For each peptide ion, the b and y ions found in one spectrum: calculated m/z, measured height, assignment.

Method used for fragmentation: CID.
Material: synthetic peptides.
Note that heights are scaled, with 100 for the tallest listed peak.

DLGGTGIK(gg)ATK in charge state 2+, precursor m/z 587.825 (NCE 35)
229.118 13 b2
248.160 10 y2
286.140 5 b3
319.198 20 y3
343.161 7 b4
366.224 1 y6²⁺
416.748 11 y7²⁺
444.209 13 b5
445.259 12 y8²⁺
473.769 100 y9²⁺
501.230 4 b6
530.311 22 y10²⁺
561.336 47 y4
614.314 10 b7
674.420 12 y5
731.441 61 y6
832.489 20 y7
856.452 14 b8
889.510 18 y8
927.489 8 b9
946.532 53 y9
1028.537 10 b10

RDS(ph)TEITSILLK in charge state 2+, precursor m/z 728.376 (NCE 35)
260.197 16 y2
272.135 24 b2
337.726 9 y6²⁺
373.281 55 y3
391.658 4 b6²⁺
394.268 5 y7²⁺
439.134 8 b3
442.181 15 b7²⁺
485.698 5 b8²⁺
486.365 13 y4
509.313 5 y9²⁺
540.181 43 b4
542.240 7 b9²⁺
573.397 34 y5
592.812 100 y10²⁺
598.782 22 b10²⁺
650.326 35 y11²⁺
655.324 17 b11²⁺
669.224 24 b5
674.445 39 y6
782.308 24 b6
787.529 22 y7
883.356 5 b7
916.571 3 y8
970.388 25 b8
1017.619 34 y9
1083.472 13 b9
1184.617 30 y10
1196.556 37 b10
1299.644 2 y11
1309.640 12 b11

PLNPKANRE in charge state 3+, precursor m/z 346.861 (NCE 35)
211.144 17 b2
245.124 6 y4²⁺
275.671 12 b5²⁺
304.162 57 y2
309.172 14 y5²⁺
311.190 5 b6²⁺
325.187 28 b3
357.698 47 y6²⁺
414.720 73 y7²⁺
418.204 17 y3
422.240 12 b4
446.262 1 b8²⁺
471.262 100 y8²⁺
489.242 70 y4
550.335 3 b5
617.337 2 y5
714.389 6 y6

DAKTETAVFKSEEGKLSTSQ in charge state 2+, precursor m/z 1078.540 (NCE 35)
315.166 1 b3
335.156 2 y3
416.214 3 b4
422.188 3 y4
535.272 6 y5
545.257 8 b5
646.304 6 b6
663.367 7 y6
670.838 1 y12²⁺
717.341 9 b7
718.849 3 b13²⁺
720.389 23 y7
747.360 2 b14²⁺
806.415 5 y15²⁺
811.407 8 b15²⁺
816.410 23 b8
849.431 17 y8
867.949 35 b16²⁺
870.936 3 y16²⁺
911.465 28 b17²⁺
921.460 11 y17²⁺
961.989 38 b18²⁺
963.478 28 b9
978.474 10 y9
985.507 19 y18²⁺
1005.505 68 b19²⁺
1021.026 100 y19²⁺
1065.506 30 y10

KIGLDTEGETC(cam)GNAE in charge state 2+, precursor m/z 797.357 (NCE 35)
333.140 1 y3
390.162 4 y4
412.292 4 b4
527.319 10 b5
550.193 11 y5
602.779 3 b11²⁺
628.366 5 b6
651.240 21 y6
688.312 22 b13²⁺
723.830 100 b14²⁺
757.409 22 b7
780.283 10 y7
814.430 4 b8
837.304 12 y8
943.473 31 b9
966.347 5 y9
1044.521 19 b10
1067.395 8 y10
1182.422 5 y11
1204.551 17 b11
1261.573 5 b12
1352.527 8 y13
1375.616 7 b13

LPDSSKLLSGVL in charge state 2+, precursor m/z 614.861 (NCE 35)
211.144 3 b2
231.170 3 y2
288.192 2 y3
326.171 6 b3
371.211 1 b7²⁺
375.224 7 y4
408.763 2 y8²⁺
413.203 5 b4
427.753 5 b8²⁺
452.279 2 y9²⁺
471.269 4 b9²⁺
488.308 4 y5
499.779 8 b10²⁺
500.235 8 b5
509.793 3 y10²⁺
549.314 100 b11²⁺
558.319 86 y11²⁺
601.392 6 y6
628.330 11 b6
729.487 10 y7
741.414 15 b7
816.519 14 y8
854.498 37 b8
903.551 10 y9
941.530 14 b9
998.552 14 b10
1018.578 22 y10
1097.620 15 b11
1115.631 5 y11

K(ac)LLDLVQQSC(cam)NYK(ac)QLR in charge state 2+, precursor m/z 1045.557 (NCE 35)
397.281 11 b3
416.262 22 y3
512.308 21 b4
555.772 2 y8²⁺
586.367 32 y4
614.324 5 b10²⁺
625.392 16 b5
683.830 1 y10²⁺
724.460 34 b6
749.430 21 y5
752.877 1 b12²⁺
789.906 2 y12²⁺
847.420 2 y13²⁺
852.519 25 b7
863.473 24 y6
901.959 1 b14²⁺
903.962 20 y14²⁺
960.504 4 y15²⁺
980.578 29 b8
1023.504 52 y7
1067.609 14 b9
1110.536 75 y8
1227.640 10 b10
1238.595 63 y9
1341.683 7 b11
1366.653 100 y10
1465.722 33 y11
1504.746 15 b12
1578.806 13 y12
1674.852 9 b13
1693.833 14 y13
1802.911 5 b14
1806.917 2 y14
1915.995 8 b15

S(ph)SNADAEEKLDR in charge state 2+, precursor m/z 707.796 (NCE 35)
255.038 1 b2
290.146 19 y2
369.081 8 b3
395.209 2 y6²⁺
403.230 22 y3
430.727 5 y7²⁺
440.118 18 b4
488.241 7 y8²⁺
523.759 35 y9²⁺
531.325 35 y4
555.145 9 b5
563.227 6 b10²⁺
580.781 56 y10²⁺
624.297 100 y11²⁺
626.182 5 b6
660.367 98 y5
755.224 3 b7
789.410 22 y6
860.447 71 y7
884.267 6 b8
975.474 30 y8
1012.362 2 b9
1046.511 23 y9
1125.446 10 b10
1160.554 1 y10
1240.473 18 b11

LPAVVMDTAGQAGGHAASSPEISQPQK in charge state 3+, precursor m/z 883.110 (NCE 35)
282.181 4 b3
372.224 11 y3
381.250 11 b4
463.751 3 y8²⁺
480.318 11 b5
500.283 2 y4
507.267 1 y9²⁺
586.301 1 y11²⁺
587.315 8 y5
611.359 7 b6
621.820 2 y12²⁺
690.349 6 y13²⁺
700.399 5 y6
703.348 10 b15²⁺
718.860 5 y14²⁺
726.385 10 b7
738.867 13 b16²⁺
747.371 10 y15²⁺
774.385 18 b17²⁺
782.889 8 y16²⁺
817.901 4 b18²⁺
827.433 4 b8
829.441 4 y7
846.919 5 y17²⁺
861.417 4 b19²⁺
875.429 11 y18²⁺
898.470 5 b9
909.944 2 b20²⁺
910.948 15 y19²⁺
926.494 28 y8
955.492 2 b10
961.472 28 y20²⁺
974.465 5 b21²⁺
1013.526 13 y9
1018.985 42 y21²⁺
1031.007 6 b22²⁺
1074.523 2 b23²⁺
1083.550 6 b11
1084.505 94 y22²⁺
1100.558 20 y10
1134.040 100 y23²⁺
1138.552 9 b24²⁺
1154.587 3 b12
1171.595 17 y11
1183.574 29 y24²⁺
1211.609 4 b13
1219.092 31 y25²⁺
1242.632 10 y12
1251.108 2 b26²⁺
1267.619 5 y26²⁺
1268.630 3 b14
1379.691 2 y13
1493.734 2 y15
1547.763 1 b17
1564.771 2 y16

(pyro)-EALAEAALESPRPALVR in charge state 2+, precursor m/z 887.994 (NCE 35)
274.187 2 y2
296.160 14 b3
367.198 18 b4
387.271 2 y3
448.277 35 y8²⁺
458.309 2 y4
496.240 23 b5
512.799 3 y9²⁺
555.361 47 y5
567.277 40 b6
569.341 8 y10²⁺
604.859 10 y11²⁺
610.817 3 b12²⁺
638.314 30 b7
640.378 100 y12²⁺
659.344 1 b13²⁺
694.862 3 b14²⁺
704.899 5 y13²⁺
711.462 2 y6
740.418 9 y14²⁺
751.398 8 b8
796.960 10 y15²⁺
800.938 1 b16²⁺
808.515 11 y7
832.478 4 y16²⁺
880.441 3 b9
895.547 9 y8
967.473 2 b10
1024.590 5 y9
1137.674 4 y10
1208.711 4 y11
1220.627 28 b12
1279.748 1 y12
1388.717 2 b14
1501.801 4 b15
1600.869 30 b16

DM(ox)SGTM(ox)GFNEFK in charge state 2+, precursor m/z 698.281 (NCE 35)
263.070 27 b2
294.181 27 y2
350.102 11 b3
407.123 3 b4
423.224 11 y3
444.700 6 y7²⁺
495.223 1 y8²⁺
508.171 10 b5
523.734 2 y9²⁺
537.267 39 y4
567.250 11 y10²⁺
640.768 16 y11²⁺
655.206 16 b6
684.335 11 y5
712.228 2 b7
741.357 65 y6
859.296 14 b8
888.392 35 y7
973.339 12 b9
989.440 22 y8
1046.461 48 y9
1102.382 26 b10
1133.493 100 y10
1249.450 16 b11

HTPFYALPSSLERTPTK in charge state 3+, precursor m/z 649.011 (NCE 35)
239.114 10 b2
301.685 4 y5²⁺
345.213 1 y3
558.306 13 y10²⁺
602.362 2 y5
731.405 2 y6
805.433 2 y14²⁺
830.420 2 b7
844.489 2 y7
853.959 100 y15²⁺
899.960 3 b16²⁺
904.483 10 y16²⁺
1115.605 4 y10

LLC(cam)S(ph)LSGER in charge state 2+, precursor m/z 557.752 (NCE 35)
175.119 81 y1
227.175 41 b2
281.153 2 y5²⁺
304.162 8 y2
361.183 39 y3
387.206 33 b3
444.668 100 y7²⁺
448.215 71 y4
501.210 51 y8²⁺
667.288 9 b5
728.297 28 y6
754.320 11 b6
888.328 60 y7
940.385 6 b8
1001.412 4 y8

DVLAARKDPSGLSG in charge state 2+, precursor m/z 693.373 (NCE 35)
215.103 6 b2
328.187 9 b3
399.224 4 b4
420.209 2 y5
435.246 2 b8²⁺
470.261 6 b5
483.772 2 b9²⁺
494.265 2 y10²⁺
517.262 51 y6
527.288 4 b10²⁺
529.783 8 y11²⁺
555.799 2 b11²⁺
586.325 25 y12²⁺
612.341 34 b12²⁺
626.362 10 b6
632.289 7 y7
635.859 42 y13²⁺
655.857 17 b13²⁺
754.457 26 b7
760.384 4 y8
869.484 100 b8
916.485 5 y9
966.537 2 b9
987.522 10 y10
1053.569 2 b10
1058.559 10 y11
1110.590 2 b11
1171.643 4 y12
1223.674 1 b12